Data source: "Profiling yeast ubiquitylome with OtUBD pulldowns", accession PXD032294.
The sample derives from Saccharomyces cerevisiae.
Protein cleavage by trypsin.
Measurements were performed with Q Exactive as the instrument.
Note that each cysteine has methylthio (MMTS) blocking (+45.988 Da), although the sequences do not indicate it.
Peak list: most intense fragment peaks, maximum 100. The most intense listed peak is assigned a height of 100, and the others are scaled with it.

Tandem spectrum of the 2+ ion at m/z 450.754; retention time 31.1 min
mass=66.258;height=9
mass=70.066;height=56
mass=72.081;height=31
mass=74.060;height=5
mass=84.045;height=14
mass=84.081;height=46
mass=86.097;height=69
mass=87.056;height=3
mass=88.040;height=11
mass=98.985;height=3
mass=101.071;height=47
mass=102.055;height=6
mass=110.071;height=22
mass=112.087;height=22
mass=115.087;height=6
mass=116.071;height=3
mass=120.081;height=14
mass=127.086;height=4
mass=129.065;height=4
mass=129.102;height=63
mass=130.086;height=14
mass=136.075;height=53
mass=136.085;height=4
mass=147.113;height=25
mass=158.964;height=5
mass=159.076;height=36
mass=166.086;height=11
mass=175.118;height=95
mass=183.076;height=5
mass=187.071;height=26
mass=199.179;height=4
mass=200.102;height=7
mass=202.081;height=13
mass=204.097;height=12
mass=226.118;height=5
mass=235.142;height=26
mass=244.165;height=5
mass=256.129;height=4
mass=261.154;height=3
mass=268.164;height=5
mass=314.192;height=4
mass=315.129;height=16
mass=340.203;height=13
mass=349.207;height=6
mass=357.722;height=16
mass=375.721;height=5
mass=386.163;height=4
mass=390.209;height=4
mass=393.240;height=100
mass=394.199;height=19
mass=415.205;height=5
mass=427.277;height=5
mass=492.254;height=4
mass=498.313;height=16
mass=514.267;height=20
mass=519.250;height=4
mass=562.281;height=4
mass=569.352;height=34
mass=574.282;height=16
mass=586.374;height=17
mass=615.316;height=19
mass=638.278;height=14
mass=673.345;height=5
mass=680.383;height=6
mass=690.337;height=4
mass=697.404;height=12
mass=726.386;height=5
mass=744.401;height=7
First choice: DAQAALRR (0.95)
Modified residues: none
Chemical formula: C36H65N15O12
Theoretical neutral mass: 899.4937 Da
Cleavages seen: 5 of 7
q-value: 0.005
Protein match: Replication factor C subunit 5 (RFC5, P38251)
Residues: 149-156
Taxon: Saccharomyces cerevisiae
Peak labels: {"y1": 175.118, "y5": 586.374, "y6(2+)": 357.722, "y7(2+)": 393.240, "b2": 187.071, "b3": 315.129, "b4": 386.163, "b7": 726.386, "y2-17": 314.192, "y3-17": 427.277, "y4-17": 498.313, "y5-17": 569.352, "y6-17": 697.404, "y6-17(2+)": 349.207, "a1": 88.040, "a2": 159.076, "int AQ": 200.102, "Q-17 immonium": 84.045, "L/I immonium": 86.097, "Q immonium": 101.071, "R-17 immonium": 112.087}